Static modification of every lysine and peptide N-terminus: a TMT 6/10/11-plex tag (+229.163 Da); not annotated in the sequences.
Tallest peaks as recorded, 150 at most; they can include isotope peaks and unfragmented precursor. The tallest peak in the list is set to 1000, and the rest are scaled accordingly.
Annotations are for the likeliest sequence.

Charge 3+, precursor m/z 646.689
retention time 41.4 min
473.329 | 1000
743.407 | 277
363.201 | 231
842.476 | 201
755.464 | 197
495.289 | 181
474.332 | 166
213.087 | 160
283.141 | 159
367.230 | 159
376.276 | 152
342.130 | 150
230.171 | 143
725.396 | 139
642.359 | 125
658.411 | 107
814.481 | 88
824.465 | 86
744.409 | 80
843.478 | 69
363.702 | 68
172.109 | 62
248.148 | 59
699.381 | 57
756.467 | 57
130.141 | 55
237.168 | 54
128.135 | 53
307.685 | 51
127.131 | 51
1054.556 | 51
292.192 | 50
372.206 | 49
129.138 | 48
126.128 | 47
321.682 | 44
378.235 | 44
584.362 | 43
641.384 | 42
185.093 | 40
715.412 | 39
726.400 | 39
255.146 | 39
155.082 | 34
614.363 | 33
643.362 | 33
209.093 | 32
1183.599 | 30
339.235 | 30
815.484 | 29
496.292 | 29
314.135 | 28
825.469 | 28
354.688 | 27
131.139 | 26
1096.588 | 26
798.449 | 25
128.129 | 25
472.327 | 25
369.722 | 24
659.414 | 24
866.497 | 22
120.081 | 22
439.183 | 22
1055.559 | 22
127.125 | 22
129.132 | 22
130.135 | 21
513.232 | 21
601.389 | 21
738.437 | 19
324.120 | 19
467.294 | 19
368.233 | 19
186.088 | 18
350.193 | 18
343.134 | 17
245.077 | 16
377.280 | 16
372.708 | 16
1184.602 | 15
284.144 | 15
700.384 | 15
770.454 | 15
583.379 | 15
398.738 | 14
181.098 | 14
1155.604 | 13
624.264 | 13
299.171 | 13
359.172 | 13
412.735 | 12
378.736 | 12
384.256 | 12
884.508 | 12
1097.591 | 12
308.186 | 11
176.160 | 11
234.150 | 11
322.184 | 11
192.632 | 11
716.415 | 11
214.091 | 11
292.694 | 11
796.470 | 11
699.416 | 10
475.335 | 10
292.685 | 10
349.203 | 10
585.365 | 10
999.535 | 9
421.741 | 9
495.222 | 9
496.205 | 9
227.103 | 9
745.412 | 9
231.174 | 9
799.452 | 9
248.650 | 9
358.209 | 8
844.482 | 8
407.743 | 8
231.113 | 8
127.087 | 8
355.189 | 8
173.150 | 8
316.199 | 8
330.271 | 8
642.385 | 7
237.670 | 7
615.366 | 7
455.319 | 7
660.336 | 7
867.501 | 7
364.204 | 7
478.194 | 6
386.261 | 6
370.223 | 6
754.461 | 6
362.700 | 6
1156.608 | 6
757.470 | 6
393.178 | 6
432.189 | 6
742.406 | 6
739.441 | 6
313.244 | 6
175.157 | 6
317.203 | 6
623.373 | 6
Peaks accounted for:
376.28: y1+ +K
473.33: y2+ +P
237.17: y2++
601.39: y3+ +Q
658.41: y4+ +G
755.46: y5+ +P
378.24: y5++
884.51: y6+ +E
999.54: y7+ +D
1096.59: y8+ +P
367.23: b1+ +H
495.29: b2+ +Q
248.15: b2++
642.36: b3+ +F
321.68: b3++
743.41: b4+ +T
372.21: b4++
842.48: b5+ +V
421.74: b5++
1054.56: b7+ +PD
1183.60: b8+ +E
455.32: y2-H2O+
583.38: y3-H2O+
584.36: y3-NH3+
292.69: y3-NH3++
641.38: y4-NH3+
738.44: y5-NH3+
369.72: y5-NH3++
866.50: y6-H2O+
725.40: b4-H2O+
363.20: b4-H2O++
824.47: b5-H2O+
412.74: b5-H2O++
660.34: b10-H2O++
339.24: a1+
467.29: a2+
614.36: a3+
715.41: a4+
814.48: a5+
1155.60: a8+
127.09: internal PG-CO
155.08: internal PG
185.09: internal PD-CO
186.09: internal GQ
209.09: internal EP-H2O
213.09: internal PD
227.10: internal EP
245.08: internal DE
283.14: internal PGQ
324.12: internal PDE-H2O
342.13: internal PDE
439.18: internal PDEP
496.21: internal PDEPG
624.26: internal PDEPGQ
120.08: imm(F)
230.17: whole tag
126.13: tag reporter
127.13: tag reporter
127.13: tag reporter
128.13: tag reporter
128.14: tag reporter
129.13: tag reporter
129.14: tag reporter
130.14: tag reporter
130.14: tag reporter
131.14: tag reporter
214.09: internal PD M+1
231.17: whole tag M+1
237.67: y2++ M+1
248.65: b2++ M+1
284.14: internal PGQ M+1
322.18: b3++ M+1
343.13: internal PDE M+1
363.70: b4-H2O++ M+1
364.20: b4-H2O++ M+2
368.23: b1+ M+1
370.22: y5-NH3++ M+1
372.71: b4++ M+1
377.28: y1+ M+1
378.74: y5++ M+1
474.33: y2+ M+1
475.34: y2+ M+2
496.29: b2+ M+1
585.37: y3-NH3+ M+1
615.37: a3+ M+1
642.39: y4-NH3+ M+1
643.36: b3+ M+1
659.41: y4+ M+1
716.42: a4+ M+1
726.40: b4-H2O+ M+1
739.44: y5-NH3+ M+1
744.41: b4+ M+1
745.41: b4+ M+2
756.47: y5+ M+1
757.47: y5+ M+2
815.48: a5+ M+1
825.47: b5-H2O+ M+1
843.48: b5+ M+1
844.48: b5+ M+2
867.50: y6-H2O+ M+1
1055.56: b7+ M+1
1097.59: y8+ M+1
1156.61: a8+ M+1
1184.60: b8+ M+1
What it could be:
1. HQFTVPDEPGQPK	0.99
Modified residues: only the fixed ones | From protein: Bent, isoform F (bt, D1YSG0) | Observed mass: 1937.045 Da

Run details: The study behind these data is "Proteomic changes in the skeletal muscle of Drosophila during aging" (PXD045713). Organism: Drosophila melanogaster. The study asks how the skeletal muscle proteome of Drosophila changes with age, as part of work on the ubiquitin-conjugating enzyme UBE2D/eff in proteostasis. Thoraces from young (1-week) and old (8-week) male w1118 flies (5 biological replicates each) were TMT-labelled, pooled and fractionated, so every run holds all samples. The sample: run type: fraction series; strain: w1118; material: thorax (skeletal muscle), male; mixed conditions: age 1 week and 8 weeks; fraction: 14. The digesting enzyme was trypsin. Instrument: Orbitrap Fusion (fragmentation by HCD).